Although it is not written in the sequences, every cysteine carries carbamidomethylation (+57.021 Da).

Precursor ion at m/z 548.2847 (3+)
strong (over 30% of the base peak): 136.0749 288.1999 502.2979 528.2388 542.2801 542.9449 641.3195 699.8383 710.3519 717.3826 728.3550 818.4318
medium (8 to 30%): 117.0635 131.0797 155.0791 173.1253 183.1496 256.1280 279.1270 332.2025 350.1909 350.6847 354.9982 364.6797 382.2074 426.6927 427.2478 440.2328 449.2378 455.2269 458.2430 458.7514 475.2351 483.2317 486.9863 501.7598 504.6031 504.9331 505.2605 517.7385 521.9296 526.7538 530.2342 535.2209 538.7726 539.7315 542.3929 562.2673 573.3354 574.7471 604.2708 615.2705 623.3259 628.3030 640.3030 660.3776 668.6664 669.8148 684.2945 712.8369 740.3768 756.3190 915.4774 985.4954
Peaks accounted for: {"183.1496": "a2", "256.1280": "internal ASP", "288.1999": "y2", "350.1909": "y7-H2O 2+", "350.6847": "y7-NH3 2+", "449.2378": "y9-H2O 2+", "458.2430": "y9 2+", "501.7598": "y10 2+", "502.2979": "y4", "542.2801": "prec-H2O 3+", "573.3354": "y5", "641.3195": "b8", "710.3519": "b9-H2O", "717.3826": "y7", "728.3550": "b9", "818.4318": "y8", "915.4774": "y9", "985.4954": "y10-NH3"}
Likeliest peptide: LPSGSGAASPTGSAVDIR, probability 0.90
PTMs: none | Calculated monoisotopic mass: 1641.8322 Da | Mass error: +0.0 ppm | Intensity explained: 41% | Protein's organism: Homo sapiens | Precursor neutral mass: 1641.832 Da | Order not shown by the fragments: L1-A8, G12-S13, V15-D16, I17-R18

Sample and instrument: Biological source: Homo sapiens. Conditions of this sample: strain: HepaRG; material: differentiated HepaRG cells. Proteolytic enzyme: trypsin. These spectra were measured on 6550 iFunnel Q-TOF LC/MS.